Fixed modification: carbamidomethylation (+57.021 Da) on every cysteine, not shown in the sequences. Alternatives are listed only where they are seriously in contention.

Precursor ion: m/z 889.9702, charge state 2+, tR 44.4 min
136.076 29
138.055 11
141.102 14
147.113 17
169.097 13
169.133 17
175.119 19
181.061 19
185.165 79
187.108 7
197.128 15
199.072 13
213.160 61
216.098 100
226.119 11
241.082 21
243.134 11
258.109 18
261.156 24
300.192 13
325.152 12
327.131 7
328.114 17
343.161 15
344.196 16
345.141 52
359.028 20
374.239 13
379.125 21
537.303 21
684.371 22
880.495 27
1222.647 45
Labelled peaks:
147.113 y1 +K
261.156 y2 +N
374.239 y3 +L
537.303 y4 +Y
684.371 y5 +F
880.495 y7 +PV
1222.647 y11
213.160 b2 +IV
300.192 b3 +S
185.165 a2
141.102 internal-PA-CO
169.097 internal-PA
169.133 internal-PV-CO
187.108 internal-VS
197.128 internal-PV
216.098 internal-SQ
258.109 internal-QE
327.131 internal-SQE-H2O
343.161 internal-PASS
344.196 internal-PVF
345.141 internal-SQE
136.076 Y immonium
Candidate: IVSQEPASSPVFYLNK, probability 99%
Modified residues: none
Matched intensity: 78%
Cleavages seen: 9 of 15
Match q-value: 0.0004
Residues whose order the peaks leave open: I1-V2, Q4-E5, P6-S9, P10-V11

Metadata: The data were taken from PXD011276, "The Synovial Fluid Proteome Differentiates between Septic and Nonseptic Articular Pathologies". The sample was obtained from Equus caballus. Conditions of this sample: material: synovial fluid; health: osteochondrosis; extract: ProteoMiner low-abundance protein enrichment, on-bead tryptic digest. The proteins were cleaved with trypsin. Tandem mass spectra were obtained on Q Exactive.